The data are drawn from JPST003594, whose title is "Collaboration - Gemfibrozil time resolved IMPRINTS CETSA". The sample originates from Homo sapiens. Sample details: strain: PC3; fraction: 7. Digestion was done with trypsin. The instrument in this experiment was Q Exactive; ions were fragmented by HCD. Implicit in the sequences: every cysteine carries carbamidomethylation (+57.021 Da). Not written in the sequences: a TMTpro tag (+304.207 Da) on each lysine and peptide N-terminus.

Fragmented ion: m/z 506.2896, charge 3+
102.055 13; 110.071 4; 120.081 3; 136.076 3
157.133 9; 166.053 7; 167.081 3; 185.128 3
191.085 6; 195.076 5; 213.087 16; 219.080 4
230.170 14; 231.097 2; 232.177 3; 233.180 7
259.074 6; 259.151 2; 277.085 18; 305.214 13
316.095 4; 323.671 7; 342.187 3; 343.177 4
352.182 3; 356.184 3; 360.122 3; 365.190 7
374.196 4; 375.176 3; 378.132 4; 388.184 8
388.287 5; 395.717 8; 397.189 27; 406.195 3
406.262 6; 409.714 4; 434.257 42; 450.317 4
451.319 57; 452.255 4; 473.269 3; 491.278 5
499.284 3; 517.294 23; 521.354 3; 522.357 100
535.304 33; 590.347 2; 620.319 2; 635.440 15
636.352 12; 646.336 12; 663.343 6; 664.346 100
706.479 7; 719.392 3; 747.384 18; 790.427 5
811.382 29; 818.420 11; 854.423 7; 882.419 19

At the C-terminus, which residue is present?
K = lysine.

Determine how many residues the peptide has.
Peptide length = 8 residues.

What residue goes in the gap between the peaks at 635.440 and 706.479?
The step is 71.039; alanine (A) has residue mass 71.037 and matches it.

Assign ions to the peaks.
451.32,y1
522.36,y2
635.44,y3
706.48,y4
434.26,b1
535.30,b2
664.35,b3
811.38,b4
882.42,b5
517.29,b2-18
646.34,b3-18
747.38,b4-64
818.42,b5-64
406.26,a1
636.35,a3
854.42,a5
157.13,int(AL-28)
185.13,int(AL)
191.09,int(M(ox)A-28)
213.09,int(TE-18)
219.08,int(M(ox)A)
231.10,int(TE)
259.07,int(EM(ox)-18)
277.09,int(EM(ox))
360.12,int(TEM(ox)-18)
378.13,int(TEM(ox))
102.06,immonium E
305.21,cleaved tag

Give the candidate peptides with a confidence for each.
ETEM(ox)ALAK
Match confidence: 0.99

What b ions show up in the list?
b1, b2, b3, b4 and b5.

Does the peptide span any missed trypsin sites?
No.

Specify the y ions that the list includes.
y1, y2, y3 and y4.

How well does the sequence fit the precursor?
A theoretical m/z of 506.2894 puts the error at +0.4 ppm.